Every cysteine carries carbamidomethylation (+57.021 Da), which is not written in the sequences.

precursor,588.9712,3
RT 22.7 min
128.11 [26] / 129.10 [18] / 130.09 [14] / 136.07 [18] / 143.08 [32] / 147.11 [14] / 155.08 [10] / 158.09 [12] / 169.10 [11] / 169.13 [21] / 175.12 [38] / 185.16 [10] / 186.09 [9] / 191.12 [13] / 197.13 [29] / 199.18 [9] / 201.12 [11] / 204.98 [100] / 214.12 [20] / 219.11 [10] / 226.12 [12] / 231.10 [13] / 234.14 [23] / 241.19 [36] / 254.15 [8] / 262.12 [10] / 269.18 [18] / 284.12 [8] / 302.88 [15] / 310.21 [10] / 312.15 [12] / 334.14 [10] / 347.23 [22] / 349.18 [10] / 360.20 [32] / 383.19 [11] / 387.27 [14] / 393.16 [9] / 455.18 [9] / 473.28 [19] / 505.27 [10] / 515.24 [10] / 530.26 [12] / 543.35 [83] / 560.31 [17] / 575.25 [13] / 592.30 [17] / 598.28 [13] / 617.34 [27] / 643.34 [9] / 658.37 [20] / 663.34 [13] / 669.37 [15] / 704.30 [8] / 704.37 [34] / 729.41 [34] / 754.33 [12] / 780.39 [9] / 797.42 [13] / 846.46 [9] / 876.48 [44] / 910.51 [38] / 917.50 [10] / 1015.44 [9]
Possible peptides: {"AAAATETSSVFADPVISK": 0.99}
Modified residues: none
Calculated monoisotopic mass: 1763.8941 Da
Mass error: -1.3 ppm
Explained intensity: 33%
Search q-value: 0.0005
From protein: Small ribosomal subunit protein uS7m (Mrps7, Q80X85)
Location: 76-93
Organism: Mus musculus
Interpreted peaks: 147.11 [y1] | 234.14 [y2] | 347.23 [y3] | 543.35 [y5] | 658.37 [y6] | 729.41 [y7] | 876.48 [y8] | 143.08 [b2] | 214.12 [b3] | 515.24 [b6] | 129.10 [y1-H2O] | 130.09 [y1-NH3] | 598.28 [b7-H2O] | 284.12 [internal-ADP] | 310.21 [internal-PVI] | 312.15 [internal-DPV] | 334.14 [internal-FAD] | 383.19 [internal-ADPV]

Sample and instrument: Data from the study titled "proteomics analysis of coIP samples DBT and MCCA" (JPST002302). The biological source of the sample is Mus musculus. The sample: treatment: anti-DBT antibody pull-down. Digestion enzyme: trypsin. The peptide ions were fragmented by HCD; the mass spectrometer was Q Exactive.